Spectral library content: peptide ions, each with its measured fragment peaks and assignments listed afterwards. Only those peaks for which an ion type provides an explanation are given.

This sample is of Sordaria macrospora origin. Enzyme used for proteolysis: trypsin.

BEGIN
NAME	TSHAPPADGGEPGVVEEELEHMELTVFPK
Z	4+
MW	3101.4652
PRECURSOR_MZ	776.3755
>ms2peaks
(226.155, 32) "y2-H2O"
(227.102, 2) "internal EP"
(229.119, 5) "internal VE"
(230.076, 5) "internal DGG"
(244.093, 9) "internal ADG"
(244.165, 100) "y2"
(245.129, 3) "internal FP"
(254.150, 39) "internal PGV"
(266.151, 4) "internal APP"
(284.124, 6) "internal PAD"
(326.144, 11) "b3"
(337.187, 7) "internal APPA"
(353.218, 14) "internal PGVV"
(359.121, 3) "internal DGGE"
(381.176, 26) "internal PPAD"
(389.179, 3) "b8++"
(391.233, 46) "y3"
(397.182, 33) "b4"
(437.192, 3) "b10-H2O++"
(482.260, 7) "internal PGVVE"
(490.306, 6) "y4"
(494.235, 11) "b5"
(495.223, 14) "internal PPADGG"
(527.208, 4) "internal PADGGE"
(551.292, 3) "y9++"
(591.351, 7) "y5"
(611.305, 4) "internal PGVVEE"
(662.324, 13) "b7"
(695.021, 5) "y18+++"
(704.433, 10) "y6"
(736.875, 2) "y12++"
(801.407, 3) "y13++"
(833.472, 10) "y7"
(856.918, 3) "y14-H2O++"
(863.394, 3) "a10"
(873.385, 6) "b10-H2O"
(891.400, 49) "b10"
(964.517, 18) "y8"
(992.437, 9) "b20-H2O++"
(1002.428, 12) "b11-H2O"
(1020.442, 74) "b11"
(1042.019, 33) "y18++"
(1101.567, 35) "y9"
(1230.612, 14) "y10"
(1343.686, 10) "y11"
(1472.739, 4) "y12"
(1492.685, 3) "y28-NH3++"
(1601.785, 5) "y13"
(1730.832, 31) "y14"
(1811.893, 3) "y15-H2O"
(1829.899, 42) "y15"
END
Assignment confidence: 0.99

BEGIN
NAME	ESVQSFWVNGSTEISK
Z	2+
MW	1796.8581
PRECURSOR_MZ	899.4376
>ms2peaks
(129.102, 13) "y1-H2O"
(130.086, 2) "y1-NH3"
(147.113, 10) "y1"
(159.091, 13) "immonium W"
(187.107, 4) "internal SV"
(189.086, 4) "a2"
(198.088, 8) "internal QS-H2O"
(199.071, 18) "b2-H2O"
(216.097, 9) "internal QS"
(217.082, 10) "b2"
(228.133, 13) "internal VQ"
(234.145, 21) "y2"
(235.108, 3) "internal SF"
(297.156, 3) "internal SVQ-H2O"
(298.139, 23) "b3-H2O"
(315.165, 12) "internal SVQ"
(316.153, 4) "b3"
(347.228, 9) "y3"
(363.168, 2) "internal QSF"
(426.196, 12) "b4-H2O"
(444.214, 5) "b4"
(476.273, 4) "y4"
(513.233, 14) "b5-H2O"
(514.217, 6) "b5-NH3"
(577.315, 8) "y5"
(634.332, 6) "y11++"
(664.350, 4) "y6"
(721.372, 23) "y7"
(818.377, 9) "y8-NH3"
(835.417, 86) "y8"
(846.379, 13) "b7-H2O"
(917.452, 4) "y9-NH3"
(934.485, 75) "y9"
(1102.550, 6) "y10-H2O"
(1120.557, 100) "y10"
(1267.624, 41) "y11"
(1336.643, 7) "y12-H2O"
(1354.667, 65) "y12"
(1465.679, 11) "y13-NH3"
(1482.697, 15) "y13"
END
Assignment confidence: 0.99

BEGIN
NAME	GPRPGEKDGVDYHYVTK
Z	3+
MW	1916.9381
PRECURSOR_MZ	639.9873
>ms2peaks
(147.113, 39) "y1"
(155.082, 4) "b2"
(157.097, 4) "internal GV"
(230.151, 24) "y2-H2O"
(244.129, 6) "internal KD"
(248.161, 83) "y2"
(294.158, 3) "b3-NH3"
(301.129, 28) "internal YH"
(311.183, 43) "b3"
(324.181, 8) "y5++"
(347.230, 22) "y3"
(361.701, 3) "b7++"
(405.710, 6) "y6++"
(410.209, 17) "b8-H2O++"
(416.157, 17) "internal DYH"
(419.215, 39) "b8++"
(447.724, 16) "b9++"
(463.225, 9) "y7++"
(464.194, 10) "internal YHY"
(465.258, 10) "b5"
(497.260, 10) "b10++"
(510.295, 32) "y4"
(512.760, 3) "y8++"
(541.270, 11) "y9++"
(554.773, 25) "b11++"
(563.266, 4) "internal YHYV"
(566.306, 15) "a6"
(579.223, 14) "internal DYHY"
(594.299, 79) "b6"
(598.787, 4) "y10++"
(627.799, 3) "b12-NH3++"
(633.981, 26) "parent-H2O+++"
(636.306, 17) "b12++"
(647.353, 32) "y5"
(695.832, 18) "b13-H2O++"
(704.835, 100) "b13++"
(722.393, 34) "b7"
(786.368, 87) "b14++"
(804.383, 9) "y14++"
(810.414, 45) "y6"
(826.897, 5) "b15-H2O++"
(835.901, 52) "b15++"
(837.423, 43) "b8"
(877.421, 15) "b9-NH3"
(886.421, 14) "b16++"
(894.441, 9) "b9"
(907.430, 3) "y7-H2O"
(925.443, 93) "y7"
(965.515, 5) "a10"
(993.514, 7) "b10"
(1024.513, 6) "y8"
(1081.537, 37) "y9"
(1090.524, 9) "b11-H2O"
(1091.504, 4) "b11-NH3"
(1108.538, 31) "b11"
(1196.567, 24) "y10"
(1271.599, 12) "b12"
(1553.709, 22) "b14-H2O"
END
Assignment confidence: 0.99

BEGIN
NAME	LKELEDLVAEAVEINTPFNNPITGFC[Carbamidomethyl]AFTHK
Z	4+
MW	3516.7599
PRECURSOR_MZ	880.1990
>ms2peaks
(242.186, 3) "b2"
(243.134, 3) "internal EL"
(245.129, 3) "internal PF"
(272.124, 11) "internal AEA"
(284.170, 8) "y2"
(300.155, 7) "internal VAE"
(312.191, 2) "internal PIT"
(329.182, 2) "internal INT"
(359.170, 11) "internal PFN"
(385.217, 9) "y3"
(412.225, 2) "b7-H2O++"
(473.214, 21) "internal PFNN"
(532.287, 13) "y4"
(570.803, 3) "b10++"
(603.322, 7) "y5"
(606.327, 11) "b11++"
(613.351, 6) "b5"
(683.351, 4) "internal PFNNPI"
(728.374, 13) "b6"
(763.349, 19) "y6"
(841.461, 19) "b7"
(867.409, 9) "y15-NH3++"
(910.421, 9) "y7"
(940.544, 24) "b8"
(967.441, 60) "y8"
(974.454, 3) "y17-H2O++"
(974.955, 10) "y17-NH3++"
(983.459, 3) "y17++"
(1011.569, 24) "b9"
(1050.469, 4) "y9-H2O"
(1068.495, 100) "y9"
(1140.596, 17) "b10"
(1181.570, 7) "y10"
(1193.622, 6) "b11-H2O"
(1211.644, 58) "b11"
(1260.630, 4) "y11-H2O"
(1278.633, 67) "y11"
(1310.701, 18) "b12"
(1392.665, 17) "y12"
(1439.744, 19) "b13"
(1750.835, 93) "y15"
(1851.875, 23) "y16"
(1965.911, 15) "y17"
END
Assignment confidence: 0.99